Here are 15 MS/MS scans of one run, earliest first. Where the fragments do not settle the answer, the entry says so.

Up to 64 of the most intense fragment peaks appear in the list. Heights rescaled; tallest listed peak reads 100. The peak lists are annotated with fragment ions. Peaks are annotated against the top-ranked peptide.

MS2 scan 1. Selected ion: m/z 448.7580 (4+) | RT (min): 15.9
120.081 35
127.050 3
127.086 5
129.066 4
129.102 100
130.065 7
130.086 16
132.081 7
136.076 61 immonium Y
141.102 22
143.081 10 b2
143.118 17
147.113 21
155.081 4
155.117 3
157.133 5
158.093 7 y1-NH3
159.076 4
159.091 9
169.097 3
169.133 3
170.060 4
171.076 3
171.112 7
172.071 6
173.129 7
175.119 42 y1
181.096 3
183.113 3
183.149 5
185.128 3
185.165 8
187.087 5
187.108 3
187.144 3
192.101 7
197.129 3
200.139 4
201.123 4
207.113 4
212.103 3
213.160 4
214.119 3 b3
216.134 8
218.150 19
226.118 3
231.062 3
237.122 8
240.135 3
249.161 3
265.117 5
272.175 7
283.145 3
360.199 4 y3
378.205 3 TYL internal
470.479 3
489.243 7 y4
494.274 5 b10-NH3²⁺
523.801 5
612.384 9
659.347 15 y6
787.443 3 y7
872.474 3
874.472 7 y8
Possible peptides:
1) AAAVKTYLVSKGIEANR via the M+1 peak | 0.99
Share of listed intensity explained: 28%
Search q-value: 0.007

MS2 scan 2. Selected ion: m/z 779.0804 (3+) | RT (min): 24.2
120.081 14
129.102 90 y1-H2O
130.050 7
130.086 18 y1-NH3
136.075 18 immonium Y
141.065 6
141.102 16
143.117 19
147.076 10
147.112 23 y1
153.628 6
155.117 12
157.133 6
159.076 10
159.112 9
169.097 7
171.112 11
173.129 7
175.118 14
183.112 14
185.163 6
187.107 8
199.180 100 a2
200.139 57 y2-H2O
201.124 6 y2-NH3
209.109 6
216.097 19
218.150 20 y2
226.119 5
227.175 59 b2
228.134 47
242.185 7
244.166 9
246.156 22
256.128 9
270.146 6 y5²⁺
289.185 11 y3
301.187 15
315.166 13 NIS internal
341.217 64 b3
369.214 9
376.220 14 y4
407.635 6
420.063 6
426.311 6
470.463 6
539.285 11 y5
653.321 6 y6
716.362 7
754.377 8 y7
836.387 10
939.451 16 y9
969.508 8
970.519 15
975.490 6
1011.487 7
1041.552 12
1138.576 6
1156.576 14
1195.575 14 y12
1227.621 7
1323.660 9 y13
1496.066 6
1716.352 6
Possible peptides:
1) IINISSVN(deam)GLKGQAGQTNYSAAK | 0.85
Share of listed intensity explained: 55%

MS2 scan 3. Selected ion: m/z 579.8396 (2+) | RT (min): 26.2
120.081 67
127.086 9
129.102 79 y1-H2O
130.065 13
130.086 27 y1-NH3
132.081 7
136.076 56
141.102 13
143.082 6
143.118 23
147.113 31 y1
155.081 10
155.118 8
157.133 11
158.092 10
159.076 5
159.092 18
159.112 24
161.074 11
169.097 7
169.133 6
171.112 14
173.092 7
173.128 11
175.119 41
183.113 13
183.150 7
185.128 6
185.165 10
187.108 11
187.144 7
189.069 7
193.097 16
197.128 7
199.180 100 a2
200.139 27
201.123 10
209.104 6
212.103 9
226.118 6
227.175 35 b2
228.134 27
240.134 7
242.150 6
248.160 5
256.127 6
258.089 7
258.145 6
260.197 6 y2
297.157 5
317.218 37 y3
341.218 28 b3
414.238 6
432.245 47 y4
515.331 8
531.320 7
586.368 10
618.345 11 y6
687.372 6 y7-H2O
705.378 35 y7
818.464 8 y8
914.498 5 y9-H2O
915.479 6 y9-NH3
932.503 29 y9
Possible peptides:
1) IINISSVN(deam)GLK | 0.99
Share of listed intensity explained: 44%

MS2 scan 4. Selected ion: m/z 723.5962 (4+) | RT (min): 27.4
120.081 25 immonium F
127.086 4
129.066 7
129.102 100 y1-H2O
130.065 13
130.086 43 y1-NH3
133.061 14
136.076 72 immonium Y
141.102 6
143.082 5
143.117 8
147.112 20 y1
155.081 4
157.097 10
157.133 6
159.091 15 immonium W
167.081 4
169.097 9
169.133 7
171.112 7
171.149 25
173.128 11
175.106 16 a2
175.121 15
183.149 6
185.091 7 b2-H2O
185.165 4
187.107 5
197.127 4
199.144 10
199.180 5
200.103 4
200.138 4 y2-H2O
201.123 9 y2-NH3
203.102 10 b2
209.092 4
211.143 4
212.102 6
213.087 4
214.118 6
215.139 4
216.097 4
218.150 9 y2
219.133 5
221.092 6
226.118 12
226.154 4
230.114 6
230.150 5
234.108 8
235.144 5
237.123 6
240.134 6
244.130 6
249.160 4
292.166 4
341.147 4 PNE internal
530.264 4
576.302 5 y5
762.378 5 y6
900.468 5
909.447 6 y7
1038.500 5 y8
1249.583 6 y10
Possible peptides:
1) TTYKEFHQYSIDKPNEFWTEQAK via the M+1 peak | 0.85
2) TTYKEFHQ(deam)YSIDKPNEFWTEQAK | 0.05
The 1 Da shift has two readings: isotope or deamidation.
Share of listed intensity explained: 53%
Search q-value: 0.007

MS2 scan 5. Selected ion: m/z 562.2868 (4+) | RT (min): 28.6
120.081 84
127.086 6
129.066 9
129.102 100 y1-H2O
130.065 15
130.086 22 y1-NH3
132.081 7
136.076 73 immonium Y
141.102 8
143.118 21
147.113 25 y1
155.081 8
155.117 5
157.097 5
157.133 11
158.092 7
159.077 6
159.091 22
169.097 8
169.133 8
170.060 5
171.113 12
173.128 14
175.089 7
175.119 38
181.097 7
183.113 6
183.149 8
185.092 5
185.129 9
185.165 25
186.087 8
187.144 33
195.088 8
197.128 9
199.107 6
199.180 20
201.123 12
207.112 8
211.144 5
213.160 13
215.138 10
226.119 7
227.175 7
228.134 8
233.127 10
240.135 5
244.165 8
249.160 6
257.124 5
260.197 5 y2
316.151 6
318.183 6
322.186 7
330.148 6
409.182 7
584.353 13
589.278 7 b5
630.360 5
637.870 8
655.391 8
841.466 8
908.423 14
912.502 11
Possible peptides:
1) KMPTMVQAGQYSSIYHYLK via the M+1 peak | 0.30

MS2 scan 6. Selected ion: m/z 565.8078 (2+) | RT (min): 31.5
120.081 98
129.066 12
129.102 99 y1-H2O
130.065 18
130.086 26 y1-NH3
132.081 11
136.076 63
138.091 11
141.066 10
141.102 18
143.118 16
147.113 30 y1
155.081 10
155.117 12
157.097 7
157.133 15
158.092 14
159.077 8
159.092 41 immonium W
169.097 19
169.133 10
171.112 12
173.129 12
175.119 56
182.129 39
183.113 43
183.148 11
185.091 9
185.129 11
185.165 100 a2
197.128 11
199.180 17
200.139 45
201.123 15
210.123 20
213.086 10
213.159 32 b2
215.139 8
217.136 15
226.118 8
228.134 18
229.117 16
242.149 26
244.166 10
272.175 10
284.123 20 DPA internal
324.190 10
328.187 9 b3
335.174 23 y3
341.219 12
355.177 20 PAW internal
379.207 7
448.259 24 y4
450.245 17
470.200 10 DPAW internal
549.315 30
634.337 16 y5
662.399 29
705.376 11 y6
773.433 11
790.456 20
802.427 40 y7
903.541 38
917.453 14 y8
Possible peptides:
1) VLDPAWIGMK via the M+1 peak | 0.99
Share of listed intensity explained: 35%
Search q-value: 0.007

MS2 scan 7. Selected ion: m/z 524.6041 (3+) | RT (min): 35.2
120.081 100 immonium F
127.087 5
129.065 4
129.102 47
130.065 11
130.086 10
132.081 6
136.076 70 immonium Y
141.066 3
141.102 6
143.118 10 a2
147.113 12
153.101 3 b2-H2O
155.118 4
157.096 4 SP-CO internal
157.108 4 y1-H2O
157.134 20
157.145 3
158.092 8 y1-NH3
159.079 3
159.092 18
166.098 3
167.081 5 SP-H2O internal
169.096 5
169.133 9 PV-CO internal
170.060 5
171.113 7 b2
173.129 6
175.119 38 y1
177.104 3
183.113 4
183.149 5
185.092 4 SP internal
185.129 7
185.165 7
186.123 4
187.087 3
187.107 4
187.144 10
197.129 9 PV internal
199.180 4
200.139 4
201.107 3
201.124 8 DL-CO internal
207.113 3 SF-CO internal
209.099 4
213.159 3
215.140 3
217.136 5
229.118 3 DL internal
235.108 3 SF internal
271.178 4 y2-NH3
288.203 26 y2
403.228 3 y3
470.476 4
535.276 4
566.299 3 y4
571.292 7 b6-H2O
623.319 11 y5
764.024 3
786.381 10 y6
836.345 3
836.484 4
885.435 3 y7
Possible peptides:
1) LGSPSFPVYGYDLR via the M+1 peak | 0.99
Share of listed intensity explained: 58%
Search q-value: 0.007

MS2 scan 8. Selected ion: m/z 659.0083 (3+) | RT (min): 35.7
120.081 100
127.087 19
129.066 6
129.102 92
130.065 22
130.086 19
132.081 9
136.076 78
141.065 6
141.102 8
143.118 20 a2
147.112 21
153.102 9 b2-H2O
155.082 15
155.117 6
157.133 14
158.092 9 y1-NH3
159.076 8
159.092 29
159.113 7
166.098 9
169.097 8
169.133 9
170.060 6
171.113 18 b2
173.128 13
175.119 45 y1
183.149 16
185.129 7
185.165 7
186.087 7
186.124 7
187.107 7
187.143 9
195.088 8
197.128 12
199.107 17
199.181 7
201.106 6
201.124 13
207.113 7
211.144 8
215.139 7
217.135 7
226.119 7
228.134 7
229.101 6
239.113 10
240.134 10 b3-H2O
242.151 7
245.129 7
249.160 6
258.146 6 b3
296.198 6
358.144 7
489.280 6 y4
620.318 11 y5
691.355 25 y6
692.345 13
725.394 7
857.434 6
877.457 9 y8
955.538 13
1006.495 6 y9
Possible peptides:
1) VASIQAGLPMESVAMQVSR via the M+1 peak | 0.85
Share of listed intensity explained: 19%
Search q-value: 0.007

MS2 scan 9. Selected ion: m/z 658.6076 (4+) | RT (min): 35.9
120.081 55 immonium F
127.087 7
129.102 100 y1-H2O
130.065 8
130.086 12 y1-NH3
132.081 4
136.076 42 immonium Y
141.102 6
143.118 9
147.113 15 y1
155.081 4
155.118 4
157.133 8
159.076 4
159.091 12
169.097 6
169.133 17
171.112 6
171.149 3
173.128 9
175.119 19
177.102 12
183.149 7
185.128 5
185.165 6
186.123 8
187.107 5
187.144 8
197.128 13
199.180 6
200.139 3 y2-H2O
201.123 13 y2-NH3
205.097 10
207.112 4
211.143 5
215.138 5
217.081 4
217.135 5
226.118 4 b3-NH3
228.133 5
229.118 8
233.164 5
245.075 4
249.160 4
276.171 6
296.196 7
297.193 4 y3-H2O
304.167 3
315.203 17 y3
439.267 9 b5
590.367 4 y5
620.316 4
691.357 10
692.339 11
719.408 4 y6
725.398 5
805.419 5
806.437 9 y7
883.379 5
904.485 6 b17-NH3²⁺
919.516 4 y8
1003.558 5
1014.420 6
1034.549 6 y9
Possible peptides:
1) GGKPVPYKDLLDEAIDLSEFKPAK via the M+1 peak | 0.90
Share of listed intensity explained: 48%
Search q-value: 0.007

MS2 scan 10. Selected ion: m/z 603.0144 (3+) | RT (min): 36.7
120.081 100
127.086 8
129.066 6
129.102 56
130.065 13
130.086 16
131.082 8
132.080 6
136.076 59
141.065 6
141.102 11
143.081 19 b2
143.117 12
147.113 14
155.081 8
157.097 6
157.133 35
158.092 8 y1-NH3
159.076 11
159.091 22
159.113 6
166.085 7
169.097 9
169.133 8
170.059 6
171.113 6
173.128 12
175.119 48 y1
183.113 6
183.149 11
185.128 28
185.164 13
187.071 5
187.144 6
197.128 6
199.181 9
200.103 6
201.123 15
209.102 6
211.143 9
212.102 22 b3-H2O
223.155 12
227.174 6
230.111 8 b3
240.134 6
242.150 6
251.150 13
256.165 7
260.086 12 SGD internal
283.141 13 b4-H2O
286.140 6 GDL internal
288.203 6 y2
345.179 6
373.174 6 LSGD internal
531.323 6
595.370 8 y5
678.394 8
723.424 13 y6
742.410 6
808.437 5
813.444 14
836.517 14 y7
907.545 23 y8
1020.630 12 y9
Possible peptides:
1) AASALSGDLLALQAHVIR via the M+1 peak | 0.99
Share of listed intensity explained: 25%
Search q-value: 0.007

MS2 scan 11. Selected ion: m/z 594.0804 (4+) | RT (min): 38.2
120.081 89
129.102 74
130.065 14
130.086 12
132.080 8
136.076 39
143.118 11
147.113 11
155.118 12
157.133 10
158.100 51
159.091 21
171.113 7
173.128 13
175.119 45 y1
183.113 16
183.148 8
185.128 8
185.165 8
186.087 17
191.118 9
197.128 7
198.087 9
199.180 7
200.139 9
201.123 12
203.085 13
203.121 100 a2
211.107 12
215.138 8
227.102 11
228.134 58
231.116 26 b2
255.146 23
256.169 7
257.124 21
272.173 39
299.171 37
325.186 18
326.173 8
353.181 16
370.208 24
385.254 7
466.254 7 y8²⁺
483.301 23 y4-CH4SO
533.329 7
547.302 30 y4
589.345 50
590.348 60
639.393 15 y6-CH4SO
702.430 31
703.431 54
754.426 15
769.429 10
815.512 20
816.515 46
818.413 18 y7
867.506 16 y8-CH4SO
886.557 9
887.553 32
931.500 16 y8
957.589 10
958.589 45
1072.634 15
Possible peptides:
1) MVMAIKPEVLQSIIDGVPM(ox)KR via the M+2 peak | 0.65
2) MVMAIKPEVLQSIIDGVP(ox)MKR via the M+2 peak | 0.05
These differ only in where the modification sits.

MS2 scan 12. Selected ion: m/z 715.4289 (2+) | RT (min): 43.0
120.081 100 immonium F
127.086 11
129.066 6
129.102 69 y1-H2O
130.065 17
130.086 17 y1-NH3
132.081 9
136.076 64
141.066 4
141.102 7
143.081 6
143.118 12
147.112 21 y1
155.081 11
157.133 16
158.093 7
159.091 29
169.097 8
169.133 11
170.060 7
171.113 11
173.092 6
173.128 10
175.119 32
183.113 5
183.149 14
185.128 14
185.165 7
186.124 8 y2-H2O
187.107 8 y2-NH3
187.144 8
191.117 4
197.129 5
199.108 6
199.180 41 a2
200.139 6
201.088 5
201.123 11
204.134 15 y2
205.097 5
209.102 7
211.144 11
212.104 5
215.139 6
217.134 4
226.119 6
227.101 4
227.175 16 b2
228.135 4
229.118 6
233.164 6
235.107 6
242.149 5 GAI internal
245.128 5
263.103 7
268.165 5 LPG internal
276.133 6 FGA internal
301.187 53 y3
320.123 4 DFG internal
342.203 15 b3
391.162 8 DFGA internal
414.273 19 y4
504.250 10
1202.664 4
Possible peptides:
1) ILDFGAIVSVLPGK via the M+1 peak | 0.90
Share of listed intensity explained: 47%
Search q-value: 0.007

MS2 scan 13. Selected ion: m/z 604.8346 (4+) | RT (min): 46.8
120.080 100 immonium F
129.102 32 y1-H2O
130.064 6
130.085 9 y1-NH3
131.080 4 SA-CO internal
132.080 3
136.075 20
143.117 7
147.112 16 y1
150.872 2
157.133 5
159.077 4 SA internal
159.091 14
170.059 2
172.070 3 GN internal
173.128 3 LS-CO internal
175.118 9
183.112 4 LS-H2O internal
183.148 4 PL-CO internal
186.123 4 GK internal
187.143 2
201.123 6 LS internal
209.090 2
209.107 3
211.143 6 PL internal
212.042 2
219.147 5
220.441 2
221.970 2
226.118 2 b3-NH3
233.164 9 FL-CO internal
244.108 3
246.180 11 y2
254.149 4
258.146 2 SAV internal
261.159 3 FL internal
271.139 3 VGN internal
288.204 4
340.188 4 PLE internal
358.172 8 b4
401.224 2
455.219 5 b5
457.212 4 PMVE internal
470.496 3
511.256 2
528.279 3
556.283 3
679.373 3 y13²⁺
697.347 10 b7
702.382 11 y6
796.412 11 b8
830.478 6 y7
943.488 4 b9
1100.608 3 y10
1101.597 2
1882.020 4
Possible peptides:
1) GGKDPLEVFLSAVGNVKPMVEVK via the M+3 peak | 0.98
Share of listed intensity explained: 72%

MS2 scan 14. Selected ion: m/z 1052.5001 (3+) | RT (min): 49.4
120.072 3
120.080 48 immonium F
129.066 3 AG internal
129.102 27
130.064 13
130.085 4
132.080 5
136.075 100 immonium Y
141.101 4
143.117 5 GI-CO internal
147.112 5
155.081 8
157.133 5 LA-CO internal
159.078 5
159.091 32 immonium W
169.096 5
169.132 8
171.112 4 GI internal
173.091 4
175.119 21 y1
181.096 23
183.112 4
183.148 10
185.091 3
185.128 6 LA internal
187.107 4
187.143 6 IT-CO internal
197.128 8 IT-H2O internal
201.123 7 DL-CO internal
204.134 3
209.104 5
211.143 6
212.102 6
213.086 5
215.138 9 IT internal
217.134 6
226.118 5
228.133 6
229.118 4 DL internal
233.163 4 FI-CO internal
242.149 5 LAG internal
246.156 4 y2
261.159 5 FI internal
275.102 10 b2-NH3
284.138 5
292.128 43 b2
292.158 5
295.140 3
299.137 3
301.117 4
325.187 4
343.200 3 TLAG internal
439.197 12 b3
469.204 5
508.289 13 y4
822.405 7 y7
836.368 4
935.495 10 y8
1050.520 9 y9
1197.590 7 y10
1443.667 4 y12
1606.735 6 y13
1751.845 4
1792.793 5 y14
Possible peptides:
1) YQFITLAGIHSMWYN(deam)MFDLAQDYVAR via the M+1 peak | 0.90
Share of listed intensity explained: 66%

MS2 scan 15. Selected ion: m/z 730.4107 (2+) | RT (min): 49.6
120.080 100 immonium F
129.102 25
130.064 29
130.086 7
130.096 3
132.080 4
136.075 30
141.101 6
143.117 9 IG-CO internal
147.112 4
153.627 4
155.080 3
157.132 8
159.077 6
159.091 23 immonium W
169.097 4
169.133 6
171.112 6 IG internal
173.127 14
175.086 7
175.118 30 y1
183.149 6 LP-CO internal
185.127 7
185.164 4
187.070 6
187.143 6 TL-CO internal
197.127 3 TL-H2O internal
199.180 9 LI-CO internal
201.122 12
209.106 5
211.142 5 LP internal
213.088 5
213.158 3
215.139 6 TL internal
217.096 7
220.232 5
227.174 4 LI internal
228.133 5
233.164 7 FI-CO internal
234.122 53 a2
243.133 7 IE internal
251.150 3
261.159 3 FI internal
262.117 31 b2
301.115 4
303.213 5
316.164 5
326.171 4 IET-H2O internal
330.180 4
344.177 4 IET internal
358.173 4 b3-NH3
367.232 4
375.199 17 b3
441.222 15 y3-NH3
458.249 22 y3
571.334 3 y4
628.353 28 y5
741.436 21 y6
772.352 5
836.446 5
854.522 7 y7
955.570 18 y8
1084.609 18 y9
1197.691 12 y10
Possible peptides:
1) NFIETLIGLPWR via the M+1 peak | 0.99
Share of listed intensity explained: 66%
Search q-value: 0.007

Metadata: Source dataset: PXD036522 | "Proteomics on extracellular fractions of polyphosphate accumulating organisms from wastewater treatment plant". Recorded for this sample: organism: polyphosphate accumulating organism enrichment (Ca. Accumulibacter, Dechloromonas); material: extracellular polymeric substances of enrichment biomass; treatment: 13C-acetate labelling; medium: mineral medium with acetate and yeast extract; setting: anaerobic-aerobic sequencing batch reactor, end of aerobic phase; extract: alkaline EPS extraction (0.1 M NaOH, 80 °C). Proteins were cut into peptides with trypsin. The measurements used Q Exactive as the mass spectrometer and HCD for fragmentation.